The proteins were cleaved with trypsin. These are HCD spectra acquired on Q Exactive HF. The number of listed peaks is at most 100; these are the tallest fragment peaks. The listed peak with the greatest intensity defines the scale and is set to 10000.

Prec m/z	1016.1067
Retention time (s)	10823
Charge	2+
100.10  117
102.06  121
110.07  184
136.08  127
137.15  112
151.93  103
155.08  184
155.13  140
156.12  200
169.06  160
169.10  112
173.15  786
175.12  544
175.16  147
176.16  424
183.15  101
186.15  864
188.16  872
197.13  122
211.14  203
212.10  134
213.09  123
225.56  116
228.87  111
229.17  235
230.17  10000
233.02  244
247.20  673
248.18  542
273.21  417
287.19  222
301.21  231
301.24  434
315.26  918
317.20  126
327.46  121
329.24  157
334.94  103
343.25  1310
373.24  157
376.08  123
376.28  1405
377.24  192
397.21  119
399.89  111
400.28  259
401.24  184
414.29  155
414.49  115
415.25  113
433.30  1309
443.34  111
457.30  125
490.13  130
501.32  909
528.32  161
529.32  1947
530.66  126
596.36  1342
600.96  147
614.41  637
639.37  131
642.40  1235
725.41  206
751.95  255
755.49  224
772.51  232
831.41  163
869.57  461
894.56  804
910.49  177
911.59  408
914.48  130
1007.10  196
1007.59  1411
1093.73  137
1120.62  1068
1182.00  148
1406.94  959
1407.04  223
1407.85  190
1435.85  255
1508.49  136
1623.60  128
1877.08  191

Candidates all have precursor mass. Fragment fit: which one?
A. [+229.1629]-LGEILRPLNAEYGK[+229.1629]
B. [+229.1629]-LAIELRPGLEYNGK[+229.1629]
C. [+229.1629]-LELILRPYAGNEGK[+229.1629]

Candidate A: [+229.1629]-LGEILRPLNAEYGK[+229.1629]. b and y ions matched to peaks: 14 for A, 4 for B and 3 for C.

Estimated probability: 0.99
Peak annotations: 376.28 y1 +K[+229.1629], 433.30 y2 +G, 596.36 y3 +Y, 725.41 y4 +E, 910.49 y6 +NA, 1120.62 y8 +PL, 751.95 y11++ +ILR, 343.25 b1 +[+229.1629]-L, 400.28 b2 +G, 529.32 b3 +E, 642.40 b4 +I, 755.49 b5 +L, 911.59 b6 +R, 1435.85 b11, 894.56 b6-NH3, 315.26 a1, 501.32 a3, 614.41 a4, 1407.85 a11, 1007.10 p-H2O++, 1007.59 p-NH3++, 102.06 immonium E, 136.08 immonium Y, 230.17 tag ion